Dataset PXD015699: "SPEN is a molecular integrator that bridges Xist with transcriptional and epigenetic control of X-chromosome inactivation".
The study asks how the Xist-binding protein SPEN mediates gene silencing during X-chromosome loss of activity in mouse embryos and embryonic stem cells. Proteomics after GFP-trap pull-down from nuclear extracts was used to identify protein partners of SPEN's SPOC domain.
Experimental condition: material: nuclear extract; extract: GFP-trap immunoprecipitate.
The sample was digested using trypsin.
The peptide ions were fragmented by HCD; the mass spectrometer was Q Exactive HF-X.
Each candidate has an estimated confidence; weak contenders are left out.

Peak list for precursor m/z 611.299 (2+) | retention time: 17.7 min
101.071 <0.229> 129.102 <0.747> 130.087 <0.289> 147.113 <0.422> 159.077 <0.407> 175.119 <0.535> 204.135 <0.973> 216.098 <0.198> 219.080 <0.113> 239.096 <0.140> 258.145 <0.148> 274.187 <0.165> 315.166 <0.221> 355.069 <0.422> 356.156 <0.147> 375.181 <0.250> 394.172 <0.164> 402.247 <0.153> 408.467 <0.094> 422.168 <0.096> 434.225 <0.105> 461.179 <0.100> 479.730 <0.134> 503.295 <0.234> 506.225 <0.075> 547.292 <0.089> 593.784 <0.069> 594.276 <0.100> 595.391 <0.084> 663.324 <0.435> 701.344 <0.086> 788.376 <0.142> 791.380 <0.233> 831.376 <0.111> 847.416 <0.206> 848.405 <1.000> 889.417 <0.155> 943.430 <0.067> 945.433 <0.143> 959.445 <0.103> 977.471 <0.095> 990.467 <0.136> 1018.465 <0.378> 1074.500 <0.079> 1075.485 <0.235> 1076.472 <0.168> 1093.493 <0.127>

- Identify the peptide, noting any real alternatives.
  {"SMRPQTSTEGK": "99%"}

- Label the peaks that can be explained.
  101.071 Imm-Q | 129.102 y1-H2O | 130.087 y1-NH3 | 147.113 y1 | 204.135 y2 | 219.080 b2 | 315.166 y3-H2O | 375.181 b3 | 434.225 y4 | 701.344 b6 | 788.376 b7 | 847.416 y8 | 889.417 b8 | 990.467 a9 | 1018.465 b9 | 1075.485 b10

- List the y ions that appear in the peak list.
  y1, y2, y4 and y8.

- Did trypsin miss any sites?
  No.

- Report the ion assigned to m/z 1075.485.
  The peak at m/z 1075.485 belongs to b10, i.e. the first 10 residues (SMRPQTSTEG), charge 1+.

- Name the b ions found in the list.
  b2, b3, b6, b7, b8, b9 and b10.